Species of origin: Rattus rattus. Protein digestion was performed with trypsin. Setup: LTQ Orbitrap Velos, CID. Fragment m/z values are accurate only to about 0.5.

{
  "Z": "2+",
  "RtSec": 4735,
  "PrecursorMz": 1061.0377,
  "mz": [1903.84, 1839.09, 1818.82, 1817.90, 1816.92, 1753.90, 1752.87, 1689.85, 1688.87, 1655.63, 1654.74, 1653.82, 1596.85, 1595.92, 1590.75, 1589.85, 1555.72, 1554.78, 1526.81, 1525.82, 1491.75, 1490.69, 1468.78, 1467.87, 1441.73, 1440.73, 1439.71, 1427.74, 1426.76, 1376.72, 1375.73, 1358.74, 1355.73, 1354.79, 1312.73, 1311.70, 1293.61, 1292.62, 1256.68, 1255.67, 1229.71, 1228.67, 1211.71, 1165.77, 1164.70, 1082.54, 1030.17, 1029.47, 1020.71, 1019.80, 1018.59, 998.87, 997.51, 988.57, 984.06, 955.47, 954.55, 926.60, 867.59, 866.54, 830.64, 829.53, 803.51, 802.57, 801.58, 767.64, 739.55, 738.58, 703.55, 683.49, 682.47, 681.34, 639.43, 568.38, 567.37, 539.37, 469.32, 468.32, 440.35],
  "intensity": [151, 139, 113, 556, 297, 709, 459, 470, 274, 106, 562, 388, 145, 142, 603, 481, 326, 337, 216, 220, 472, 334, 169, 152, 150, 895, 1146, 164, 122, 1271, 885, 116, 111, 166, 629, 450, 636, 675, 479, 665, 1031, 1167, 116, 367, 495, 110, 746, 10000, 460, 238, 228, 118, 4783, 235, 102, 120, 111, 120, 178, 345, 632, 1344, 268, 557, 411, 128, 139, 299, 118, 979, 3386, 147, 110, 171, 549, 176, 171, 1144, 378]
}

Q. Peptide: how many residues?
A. Length: 15 residues.

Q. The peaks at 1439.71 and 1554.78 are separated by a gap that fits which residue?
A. Delta = 115.07; match: aspartate (D) (residue mass 115.03).

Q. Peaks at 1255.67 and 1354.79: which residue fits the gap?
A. They sit 99.12 apart, and that matches valine (V) (residue mass 99.07).

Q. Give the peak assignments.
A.
y7 866.54
y11 1292.62
y12 1439.71
y13 1554.78
y14 1653.82
b1 468.32
b2 567.37
b3 682.47
b4 829.53
b8 1255.67
b9 1354.79
b10 1467.87
b11 1595.92
a1 440.35
a4 801.58
b1 M+1 469.32
b2 M+1 568.38
b3 M+1 683.49
b4 M+1 830.64
y7 M+1 867.59
b8 M+1 1256.68
y11 M+1 1293.61
b9 M+1 1355.73
y12 M+1 1440.73
b10 M+1 1468.78
y13 M+1 1555.72
b11 M+1 1596.85

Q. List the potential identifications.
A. (itraq8)-YVDFPITDVLQM(ox)M(ox)GR, 99%

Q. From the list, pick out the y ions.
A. y7, y11, y12, y13 and y14.

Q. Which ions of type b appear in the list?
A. b1, b2, b3, b4, b8, b9, b10 and b11.

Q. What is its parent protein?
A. Activating signal cointegrator 1 complex subunit 3 (Ascc3, F1LPQ2, Rattus norvegicus), residues 1675 to 1689.